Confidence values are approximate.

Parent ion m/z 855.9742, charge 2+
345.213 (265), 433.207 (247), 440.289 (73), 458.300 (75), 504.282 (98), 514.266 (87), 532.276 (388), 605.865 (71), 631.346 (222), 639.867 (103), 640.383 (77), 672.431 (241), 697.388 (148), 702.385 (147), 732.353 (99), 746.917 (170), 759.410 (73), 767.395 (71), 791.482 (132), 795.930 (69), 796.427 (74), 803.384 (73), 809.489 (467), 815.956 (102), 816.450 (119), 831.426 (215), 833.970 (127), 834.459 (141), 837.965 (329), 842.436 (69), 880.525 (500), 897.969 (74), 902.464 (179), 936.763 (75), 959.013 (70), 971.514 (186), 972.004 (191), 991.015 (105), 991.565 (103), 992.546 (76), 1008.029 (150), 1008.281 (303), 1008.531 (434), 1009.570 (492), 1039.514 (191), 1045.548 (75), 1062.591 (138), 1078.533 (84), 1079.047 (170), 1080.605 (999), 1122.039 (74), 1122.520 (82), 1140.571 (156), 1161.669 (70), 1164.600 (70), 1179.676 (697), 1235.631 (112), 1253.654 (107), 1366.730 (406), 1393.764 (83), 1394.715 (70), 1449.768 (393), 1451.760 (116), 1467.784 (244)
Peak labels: 345.213 y3, 458.300 y4, 672.431 y6, 809.489 y7, 880.525 y8, 1009.570 y9, 1080.605 y10, 1179.676 y11, 1393.764 y13, 697.388 y13 2+, 746.917 y14 2+, 433.207 b4, 532.276 b5, 631.346 b6, 702.385 b7, 831.426 b8, 902.464 b9, 1039.514 b10, 1140.571 b11, 1253.654 b12, 1366.730 b13, 1467.784 b14, 440.289 y4-H2O, 791.482 y7-H2O, 991.565 y9-H2O, 992.546 y9-NH3, 1062.591 y10-H2O, 1161.669 y11-H2O, 514.266 b5-H2O, 1235.631 b12-H2O, 1449.768 b14-H2O, 504.282 a5
Putative peptide: AFVDVVAQ[Deamidated]AHTILTPK
Est. probability: 0.99
Chemical formula: C79H127N19O23 | Explained intensity: 67% | Neutral mass: 1709.934 Da | Order not shown by the fragments: A1-F2, P15-K16

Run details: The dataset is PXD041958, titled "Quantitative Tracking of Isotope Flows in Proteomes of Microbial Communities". Sample details: organism: acid mine drainage microbial community; material: biofilm; time: time point 0; setting: laboratory bioreactor, 40 °C, aerobic. The peptides result from digestion with trypsin. Instrument: LTQ Orbitrap Velos, CID.